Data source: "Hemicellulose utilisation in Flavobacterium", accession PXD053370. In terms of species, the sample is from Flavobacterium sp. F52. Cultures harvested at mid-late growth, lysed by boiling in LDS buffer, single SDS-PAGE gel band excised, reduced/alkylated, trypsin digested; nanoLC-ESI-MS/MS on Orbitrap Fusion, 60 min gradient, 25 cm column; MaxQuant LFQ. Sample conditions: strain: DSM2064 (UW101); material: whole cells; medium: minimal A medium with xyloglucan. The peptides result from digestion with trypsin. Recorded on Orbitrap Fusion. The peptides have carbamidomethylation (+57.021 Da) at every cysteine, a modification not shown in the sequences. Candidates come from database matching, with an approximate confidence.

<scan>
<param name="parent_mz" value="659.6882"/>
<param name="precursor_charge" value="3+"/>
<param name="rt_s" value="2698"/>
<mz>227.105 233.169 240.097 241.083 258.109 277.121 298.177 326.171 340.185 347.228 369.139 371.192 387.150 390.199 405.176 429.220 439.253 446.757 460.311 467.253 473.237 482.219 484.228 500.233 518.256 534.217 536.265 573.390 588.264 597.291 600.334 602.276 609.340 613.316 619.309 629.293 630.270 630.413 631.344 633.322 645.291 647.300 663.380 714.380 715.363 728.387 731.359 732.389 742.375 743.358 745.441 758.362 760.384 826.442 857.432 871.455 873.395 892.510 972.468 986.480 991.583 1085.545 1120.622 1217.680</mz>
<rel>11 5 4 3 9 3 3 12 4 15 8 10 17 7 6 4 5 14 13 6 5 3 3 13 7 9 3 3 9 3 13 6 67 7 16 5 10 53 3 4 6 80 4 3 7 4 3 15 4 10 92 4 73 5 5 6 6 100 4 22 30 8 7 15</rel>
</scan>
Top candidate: LFEQEIPEVFDGLITVK (0.65) or LFEQEIPEVFDGLISIK (0.20)
Another sequence also explains some of the peaks.
Identified fragments, assuming the first: a(2) 233.169; internal-EQ-18 240.097; internal-EQ 258.109; internal-PEV 326.171; internal-EIP 340.185; y(3) 347.228; internal-EQE-18 369.139; internal-QEI 371.192; internal-EQE 387.150; b(3) 390.199; internal-FEQ 405.176; internal-IPEV 439.253; y(8)^2 446.757; y(4) 460.311; internal-PEVF 473.237; internal-EQEI 500.233; b(4) 518.256; internal-FEQE 534.217; y(5) 573.390; internal-PEVFD 588.264; y(11)-18^2 600.334; y(11)^2 609.340; a(5) 619.309; b(5)-18 629.293; b(5)-17 630.270; y(6) 630.413; b(5) 647.300; a(6) 732.389; b(6)-18 742.375; b(6)-17 743.358; y(7) 745.441; b(6) 760.384; b(7) 857.432; y(8) 892.510; b(8) 986.480; y(9) 991.583; b(9) 1085.545; y(10) 1120.622; y(11) 1217.680